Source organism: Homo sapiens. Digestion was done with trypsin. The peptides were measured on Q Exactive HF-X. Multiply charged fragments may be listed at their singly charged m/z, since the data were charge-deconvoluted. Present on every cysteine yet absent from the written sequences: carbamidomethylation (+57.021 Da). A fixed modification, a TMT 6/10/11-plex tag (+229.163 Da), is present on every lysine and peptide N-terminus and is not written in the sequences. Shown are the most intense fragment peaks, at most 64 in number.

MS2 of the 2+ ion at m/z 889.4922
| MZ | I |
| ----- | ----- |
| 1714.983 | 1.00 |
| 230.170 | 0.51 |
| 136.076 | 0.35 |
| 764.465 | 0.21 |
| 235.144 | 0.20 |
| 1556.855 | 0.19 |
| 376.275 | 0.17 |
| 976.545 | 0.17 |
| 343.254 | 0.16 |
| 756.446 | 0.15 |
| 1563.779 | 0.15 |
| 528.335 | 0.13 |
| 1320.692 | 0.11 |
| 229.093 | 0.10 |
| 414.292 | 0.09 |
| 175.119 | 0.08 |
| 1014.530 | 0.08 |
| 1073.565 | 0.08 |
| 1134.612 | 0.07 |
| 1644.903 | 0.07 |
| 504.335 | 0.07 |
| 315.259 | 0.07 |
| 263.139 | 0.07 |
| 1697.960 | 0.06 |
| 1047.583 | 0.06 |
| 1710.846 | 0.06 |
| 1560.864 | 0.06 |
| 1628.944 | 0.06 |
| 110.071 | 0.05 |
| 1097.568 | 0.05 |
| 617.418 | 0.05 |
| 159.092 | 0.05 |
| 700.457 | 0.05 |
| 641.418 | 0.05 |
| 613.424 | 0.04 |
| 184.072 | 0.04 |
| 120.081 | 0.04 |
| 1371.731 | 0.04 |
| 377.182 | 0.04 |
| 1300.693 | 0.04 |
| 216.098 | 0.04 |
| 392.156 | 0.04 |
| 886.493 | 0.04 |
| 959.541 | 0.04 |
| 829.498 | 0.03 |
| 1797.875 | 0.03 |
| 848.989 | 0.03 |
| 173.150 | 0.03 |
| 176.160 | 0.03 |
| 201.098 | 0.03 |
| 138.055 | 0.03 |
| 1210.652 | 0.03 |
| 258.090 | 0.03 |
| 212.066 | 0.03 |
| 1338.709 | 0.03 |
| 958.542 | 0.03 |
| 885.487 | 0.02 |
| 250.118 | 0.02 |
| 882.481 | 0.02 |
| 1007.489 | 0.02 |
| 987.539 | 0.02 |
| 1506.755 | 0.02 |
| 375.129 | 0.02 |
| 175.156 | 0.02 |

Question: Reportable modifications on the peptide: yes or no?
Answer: Yes, namely oxidation on M8.

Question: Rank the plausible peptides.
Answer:
  LANIDEEM[Oxidation]LQK: 99%

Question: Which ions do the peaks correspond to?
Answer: {"tag ion": 230.170, "a1": 315.259, "b1": 343.254, "y1": 376.275, "b2": 414.292, "y2": 504.335, "b3": 528.335, "a4": 613.424, "y3": 617.418, "b4": 641.418, "y4-CH4SO": 700.457, "b5": 756.446, "y5-CH4SO": 829.498, "b6": 885.487, "y6-CH4SO": 958.542, "b7": 1014.530, "y7-CH4SO": 1073.565, "b8-CH4SO": 1097.568, "b9-CH4SO": 1210.652, "y9-CH4SO": 1300.693, "b10-CH4SO": 1338.709, "y10-CH4SO": 1371.731}